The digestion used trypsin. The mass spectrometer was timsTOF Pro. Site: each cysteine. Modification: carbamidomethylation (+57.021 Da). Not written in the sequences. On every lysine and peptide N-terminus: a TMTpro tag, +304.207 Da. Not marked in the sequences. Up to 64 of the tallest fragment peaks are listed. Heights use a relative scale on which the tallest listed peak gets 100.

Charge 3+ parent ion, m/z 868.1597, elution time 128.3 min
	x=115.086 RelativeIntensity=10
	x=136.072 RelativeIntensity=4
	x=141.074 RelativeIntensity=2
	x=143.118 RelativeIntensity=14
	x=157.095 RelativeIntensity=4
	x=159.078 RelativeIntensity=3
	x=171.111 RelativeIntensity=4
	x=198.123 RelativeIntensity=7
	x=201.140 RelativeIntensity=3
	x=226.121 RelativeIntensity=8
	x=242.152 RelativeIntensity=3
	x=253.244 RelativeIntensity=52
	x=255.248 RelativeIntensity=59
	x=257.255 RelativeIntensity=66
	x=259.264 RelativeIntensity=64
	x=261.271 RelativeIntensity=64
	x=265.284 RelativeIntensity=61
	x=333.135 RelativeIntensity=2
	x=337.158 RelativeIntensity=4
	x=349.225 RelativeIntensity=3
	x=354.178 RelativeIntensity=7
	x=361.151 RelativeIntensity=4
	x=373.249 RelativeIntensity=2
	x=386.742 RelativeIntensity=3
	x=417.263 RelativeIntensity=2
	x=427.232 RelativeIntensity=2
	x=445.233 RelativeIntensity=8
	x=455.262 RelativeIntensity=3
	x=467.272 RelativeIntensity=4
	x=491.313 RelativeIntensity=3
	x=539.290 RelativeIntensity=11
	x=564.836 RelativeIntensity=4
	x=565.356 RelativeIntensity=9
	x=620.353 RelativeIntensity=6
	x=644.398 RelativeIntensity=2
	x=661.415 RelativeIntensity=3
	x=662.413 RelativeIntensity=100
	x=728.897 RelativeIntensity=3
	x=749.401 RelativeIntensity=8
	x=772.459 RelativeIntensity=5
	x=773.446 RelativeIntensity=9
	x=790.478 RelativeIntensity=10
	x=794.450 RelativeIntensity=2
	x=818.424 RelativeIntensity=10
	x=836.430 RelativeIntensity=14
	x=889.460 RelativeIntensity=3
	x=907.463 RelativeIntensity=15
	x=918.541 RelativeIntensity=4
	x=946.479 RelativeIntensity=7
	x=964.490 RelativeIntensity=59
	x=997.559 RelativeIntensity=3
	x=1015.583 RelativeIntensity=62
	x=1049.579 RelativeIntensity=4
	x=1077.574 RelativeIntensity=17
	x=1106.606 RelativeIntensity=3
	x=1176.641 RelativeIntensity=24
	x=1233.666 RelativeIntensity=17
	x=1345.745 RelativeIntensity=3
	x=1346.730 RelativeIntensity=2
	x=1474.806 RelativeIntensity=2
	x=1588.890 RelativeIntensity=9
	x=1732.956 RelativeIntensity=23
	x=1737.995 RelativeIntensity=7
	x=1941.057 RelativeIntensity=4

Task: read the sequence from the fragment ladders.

Precursor m/z = 868.1597, charge = 3+, neutral mass = 2601.457 Da.

y series (read from the C-terminus; start 19.018, water plus a proton):
y ion 565.356: +546.338 = a gap consistent with K(+304.21) + N
y ion 662.413: +97.057 = P
y ion 790.478: +128.065 = Q
y ion 918.541: +128.063 = Q
y ion 1015.583: +97.042 = P
Last y -> MH+ (whole peptide): 1586.88 = a stretch of undetermined residues

The b ions, taken from the N-terminus, build up from a proton (1.007):
b ion 491.313: +490.306 = a gap consistent with W, or S + V, after taking off the terminal +304.21
b ion 620.353: +129.040 = E
b ion 749.401: +129.048 = E
b ion 836.430: +87.029 = S
b ion 907.463: +71.033 = A
b ion 964.490: +57.027 = G
b ion 1077.574: +113.084 = L/I
b ion 1176.641: +99.067 = V
b ion 1233.666: +57.025 = G
b ion 1474.806: +241.140 = a gap consistent with L/I + Q
b ion 1941.057: +466.251 = a stretch of undetermined residues

Between the cleavages of b 1474.806 and y 1015.583, by the precursor mass: 113.08 = L/I

Together the steps give [gap 490.306]EESAGLVG[gap 241.140]LPQQP[gap 546.338], with each open stretch written as its mass. L stands for leucine or isoleucine, which have the same mass.

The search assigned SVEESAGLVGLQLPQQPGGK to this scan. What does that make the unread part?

[TMTpro]-SV accounts for the 490.306 gap (calc. 490.308).
LQ accounts for the 241.140 gap (calc. 241.143).
GGK[TMTpro] accounts for the 546.338 gap (calc. 546.345).
Total: 2601.462 Da calculated, 2601.457 Da from the precursor.

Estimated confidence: secure
Fragment assignments:
- 143.118: GL-CO internal
- 157.095: VG internal
- 171.111: GL internal
- 354.178: PQQ internal
- 491.313: b2
- 564.836: y8++
- 565.356: y3
- 620.353: b3
- 662.413: y4
- 749.401: b4
- 773.446: y5-NH3
- 790.478: y5
- 818.424: b5-H2O
- 836.430: b5
- 889.460: b6-H2O
- 907.463: b6
- 918.541: y6
- 946.479: b7-H2O
- 964.490: b7
- 1015.583: y7
- 1049.579: a8
- 1077.574: b8
- 1176.641: b9
- 1233.666: b10
- 1346.730: b11
- 1474.806: b12
- 1941.057: b16